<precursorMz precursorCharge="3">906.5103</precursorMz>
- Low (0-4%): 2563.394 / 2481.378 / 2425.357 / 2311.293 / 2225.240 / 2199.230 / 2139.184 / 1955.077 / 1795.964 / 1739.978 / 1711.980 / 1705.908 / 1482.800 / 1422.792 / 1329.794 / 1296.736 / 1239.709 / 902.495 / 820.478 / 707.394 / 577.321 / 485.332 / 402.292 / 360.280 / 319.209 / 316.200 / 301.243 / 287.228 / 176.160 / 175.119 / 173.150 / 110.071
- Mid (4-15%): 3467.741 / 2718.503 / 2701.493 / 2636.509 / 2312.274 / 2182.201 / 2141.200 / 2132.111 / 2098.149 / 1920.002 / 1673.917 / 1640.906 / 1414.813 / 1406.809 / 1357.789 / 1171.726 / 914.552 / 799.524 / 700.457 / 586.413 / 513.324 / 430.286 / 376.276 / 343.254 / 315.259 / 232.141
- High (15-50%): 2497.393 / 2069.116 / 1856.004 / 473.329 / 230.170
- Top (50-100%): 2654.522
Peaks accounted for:
y1	376.28
y2	473.33
y3	586.41
y4	700.46
y5	799.52
y6	914.55
y9	1239.71
y10	1296.74
y12	1482.80
y16	2141.20
b1	343.25
b2	430.29
b3	577.32
b13^2	902.50
b16	2132.11
b3-64	513.32
b7-64	1171.73
b9-64	1357.79
b10-64	1414.81
b12-64	1640.91
b13-64	1739.98
a1	315.26
a2	402.29
whole tag	230.17
First choice: (tmt)-ISM(ox)PGFK(tmt)GEGPEVDVNLPK(tmt) - 99%
PTMs: a TMT 6/10/11-plex tag on the N-terminus, oxidation on M3, a TMT 6/10/11-plex tag on K7 and a TMT 6/10/11-plex tag on K19
Theoretical neutral mass: 2716.5078 Da
Precursor error: +0.5 ppm
Share of listed intensity explained: 42%
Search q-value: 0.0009
From protein: Neuroblast differentiation-associated protein AHNAK (AHNAK, Q09666)
Taxon: Homo sapiens

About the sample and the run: The sample originates from Homo sapiens. Digested with trypsin. Spectra were acquired on Q Exactive HF-X. Fragment peaks have been charge-reduced to 1+ wherever their charge could be determined.